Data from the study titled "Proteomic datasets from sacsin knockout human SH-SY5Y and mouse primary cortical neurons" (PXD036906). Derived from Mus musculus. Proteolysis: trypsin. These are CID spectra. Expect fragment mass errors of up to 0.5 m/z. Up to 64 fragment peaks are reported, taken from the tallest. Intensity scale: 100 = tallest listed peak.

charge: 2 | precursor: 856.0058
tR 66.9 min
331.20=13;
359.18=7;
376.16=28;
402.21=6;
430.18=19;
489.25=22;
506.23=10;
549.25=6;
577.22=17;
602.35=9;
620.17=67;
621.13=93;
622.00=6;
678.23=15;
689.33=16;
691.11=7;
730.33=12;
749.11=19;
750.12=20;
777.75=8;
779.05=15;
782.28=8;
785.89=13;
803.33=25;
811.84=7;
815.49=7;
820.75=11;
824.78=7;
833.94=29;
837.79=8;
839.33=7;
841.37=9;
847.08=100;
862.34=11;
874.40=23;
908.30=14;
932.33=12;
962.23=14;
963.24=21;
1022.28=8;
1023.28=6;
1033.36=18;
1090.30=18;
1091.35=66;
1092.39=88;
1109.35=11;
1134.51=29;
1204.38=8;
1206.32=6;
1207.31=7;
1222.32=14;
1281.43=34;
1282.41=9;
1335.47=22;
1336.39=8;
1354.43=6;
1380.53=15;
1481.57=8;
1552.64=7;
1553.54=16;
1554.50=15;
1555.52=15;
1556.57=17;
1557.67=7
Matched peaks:
- 376.16: y1 +K[+229.1629]
- 489.25: y2 +L
- 602.35: y3 +I
- 689.33: y4 +S
- 803.33: y5 +N
- 932.33: y6 +E
- 1033.36: y7 +T
- 1134.51: y8 +T
- 1281.43: y9 +F
- 1380.53: y10 +V
- 331.20: b1 +[+229.1629]-T
- 430.18: b2 +V
- 577.22: b3 +F
- 678.23: b4 +T
- 908.30: b6 +TE
- 1022.28: b7 +N
- 1109.35: b8 +S
- 1335.47: b10 +IL
- 359.18: y1-NH3
- 1091.35: b8-H2O
- 1092.39: b8-NH3
- 1204.38: b9-H2O
- 549.25: a3
- 847.08: p-H2O 2+
- 1023.28: b7 13C
- 1282.41: y9 13C
- 1336.39: b10 13C
Top candidate: [+229.1629]-TVFTTENSILK[+229.1629]
Confidence: confident
Chemical formula: C72[13C]8H133N15[15N]2O23 | Share of listed intensity explained: 52% | Measured neutral mass: 1709.997 Da | Residues whose order the peaks leave open: none